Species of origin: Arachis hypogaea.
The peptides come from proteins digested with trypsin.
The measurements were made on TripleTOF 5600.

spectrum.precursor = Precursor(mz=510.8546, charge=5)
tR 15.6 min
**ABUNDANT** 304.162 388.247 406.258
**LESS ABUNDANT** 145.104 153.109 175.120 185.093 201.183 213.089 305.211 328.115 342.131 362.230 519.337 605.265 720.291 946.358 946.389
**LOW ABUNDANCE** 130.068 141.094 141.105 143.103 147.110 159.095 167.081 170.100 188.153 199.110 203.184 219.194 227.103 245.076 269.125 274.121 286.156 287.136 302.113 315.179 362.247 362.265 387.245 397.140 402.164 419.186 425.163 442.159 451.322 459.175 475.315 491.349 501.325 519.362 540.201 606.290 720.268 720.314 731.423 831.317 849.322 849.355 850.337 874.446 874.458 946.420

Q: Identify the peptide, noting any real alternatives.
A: [iTRAQ8plex]-TIPDPDDNK[iTRAQ8plex]PEDWDER 99%

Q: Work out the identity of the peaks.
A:
mz,ion
175.12,y1
286.16,y2-H2O
287.14,y2-NH3
304.16,y2
305.21,intact tag
328.12,int(DPD)
342.13,int(PED)
402.16,y3-NH3
406.26,b1
419.19,y3
425.16,int(PDPD)
491.35,a2
501.33,b2-H2O
519.34,b2
605.27,y4
720.29,y5
731.42,b4
831.32,y6-H2O
849.32,y6
874.46,int(PDDNK[iTRAQ8plex])
946.39,y7

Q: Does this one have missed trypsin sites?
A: None were missed.

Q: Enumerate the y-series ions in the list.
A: y1, y2, y3, y4, y5, y6 and y7.

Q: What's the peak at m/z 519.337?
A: m/z 519.337 is assigned as b2, that is, the first 2 residues (TI), charge 1+.

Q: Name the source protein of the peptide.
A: Calnexin homolog (Ahy_A03g012339, A0A445DT61), residues 228 to 243 (not unique: other genes encoding it, 1).